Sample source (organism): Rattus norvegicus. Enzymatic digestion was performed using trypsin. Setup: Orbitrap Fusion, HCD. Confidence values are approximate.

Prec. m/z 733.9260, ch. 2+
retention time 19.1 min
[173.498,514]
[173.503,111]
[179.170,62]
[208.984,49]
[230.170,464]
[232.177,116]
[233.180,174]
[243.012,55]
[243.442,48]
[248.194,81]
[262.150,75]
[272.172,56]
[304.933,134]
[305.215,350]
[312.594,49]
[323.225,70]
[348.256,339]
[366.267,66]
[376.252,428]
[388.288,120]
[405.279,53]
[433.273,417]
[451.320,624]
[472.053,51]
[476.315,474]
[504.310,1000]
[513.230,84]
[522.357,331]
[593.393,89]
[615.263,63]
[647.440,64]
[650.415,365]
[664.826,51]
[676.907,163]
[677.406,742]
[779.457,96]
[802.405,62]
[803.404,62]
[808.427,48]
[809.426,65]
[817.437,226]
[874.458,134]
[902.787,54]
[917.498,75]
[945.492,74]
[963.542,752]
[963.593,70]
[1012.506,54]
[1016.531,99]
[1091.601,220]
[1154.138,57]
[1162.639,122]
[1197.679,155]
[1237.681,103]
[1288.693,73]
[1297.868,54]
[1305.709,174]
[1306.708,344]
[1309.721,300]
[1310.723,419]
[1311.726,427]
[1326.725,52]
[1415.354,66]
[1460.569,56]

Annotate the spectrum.
b3 at 504.31; y7 at 963.54; y1 at 451.32; a3 at 476.32; b1 at 376.25; b2 at 433.27; y4 at 650.42; intact tag at 305.22; a1 at 348.26; y2 at 522.36; b6 at 817.44; y9 at 1091.60; b7 at 874.46; b9 at 1016.53; y5 at 779.46; y3 at 593.39; internal PSEGAA at 513.23; a8 at 917.50; b8 at 945.49; a2 at 405.28

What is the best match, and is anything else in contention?
[TMTpro]-AGAPSEGAAK[TMTpro]
Confidence in the match: very high, 99%
Other possibilities: none close

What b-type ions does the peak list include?
b1, b2, b3, b6, b7, b8 and b9.

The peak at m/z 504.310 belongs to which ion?
The signal at m/z 504.310 corresponds to b3, namely the first 3 residues (AGA), charge 1+.

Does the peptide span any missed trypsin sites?
No.

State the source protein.
MAP7 domain-containing protein 2 (Map7d2, D4A4L4), residues 13 to 22.